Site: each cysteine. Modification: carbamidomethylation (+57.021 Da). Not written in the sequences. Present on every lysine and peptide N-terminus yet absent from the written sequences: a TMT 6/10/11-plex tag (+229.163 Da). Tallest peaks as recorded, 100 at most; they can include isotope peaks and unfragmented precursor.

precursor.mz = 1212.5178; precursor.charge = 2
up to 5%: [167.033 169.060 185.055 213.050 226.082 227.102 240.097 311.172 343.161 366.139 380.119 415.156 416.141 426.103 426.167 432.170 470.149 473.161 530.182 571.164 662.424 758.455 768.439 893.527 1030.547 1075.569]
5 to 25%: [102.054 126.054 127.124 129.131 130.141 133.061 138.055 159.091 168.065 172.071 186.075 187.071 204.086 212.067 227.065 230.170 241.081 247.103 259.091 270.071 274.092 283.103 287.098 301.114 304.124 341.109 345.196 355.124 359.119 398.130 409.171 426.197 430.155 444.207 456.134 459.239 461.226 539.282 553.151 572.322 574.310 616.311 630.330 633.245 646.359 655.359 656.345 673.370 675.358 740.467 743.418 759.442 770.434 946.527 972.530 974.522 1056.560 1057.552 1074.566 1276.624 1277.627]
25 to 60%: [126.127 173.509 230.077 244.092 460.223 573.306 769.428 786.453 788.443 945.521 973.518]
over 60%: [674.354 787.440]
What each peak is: y1 +N = 133.061; y2 +N = 247.103; y3 +G = 304.124; b1 +D = 345.196; b2 +N(+0.98) = 460.223; b3 +L = 573.306; b4 +T = 674.354; b5 +L = 787.440; b6 +W = 973.518; b7 +T = 1074.566; b9 +SD = 1276.624; y2-NH3 = 230.077; y3-NH3 = 287.098; y4-H2O = 415.156; y4-NH3 = 416.141; y5-NH3 = 473.161; y6-NH3 = 530.182; b4-H2O = 656.345; b5-H2O = 769.428; b7-H2O = 1056.560; a4 = 646.359; a5 = 759.442; a6 = 945.521; int. GE-H2O = 169.060; int. GN = 172.071; int. GE = 187.071; int. DQ = 244.092; int. EGN-H2O = 283.103; int. EGN = 301.114; int. QDD = 359.119; int. TSDQ = 432.170; imm E = 102.054; imm W = 159.091; tag ion = 230.170; reporter ion = 126.127; reporter ion = 127.124; reporter ion = 129.131; reporter ion = 130.141; b2 iso1 = 461.226; b3 iso1 = 574.310; b4 iso1 = 675.358; b5-H2O iso1 = 770.434; b5 iso1 = 788.443; a6 iso1 = 946.527; b6 iso1 = 974.522; b7 iso1 = 1075.569; b9 iso1 = 1277.627
Peptide: DN(+0.98)LTLWTSDQQDDDGGEGNN [near certain]
Elemental formula: C95[13C]4H147N26[15N]O44
Calculated monoisotopic mass: 2423.0200 Da
Error: +0.4 ppm
Bonds covered: 11 of 19
Species: Homo sapiens
Neutral mass: 2423.021 Da

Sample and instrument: The sample originates from Homo sapiens. Phosphoproteomic comparison of non-functioning pituitary neuroendocrine tumours grouped as non-invasive/non-recurrent, invasive and recurrent, aiming to find phosphorylation markers of recurrence after surgery. Tumour lysates were pooled per subgroup, TMT 4-plex labelled, combined, fractionated into 12 fractions and each fraction run in duplicate. The enzyme used for digestion was trypsin. Data were collected with HCD fragmentation on LTQ Orbitrap.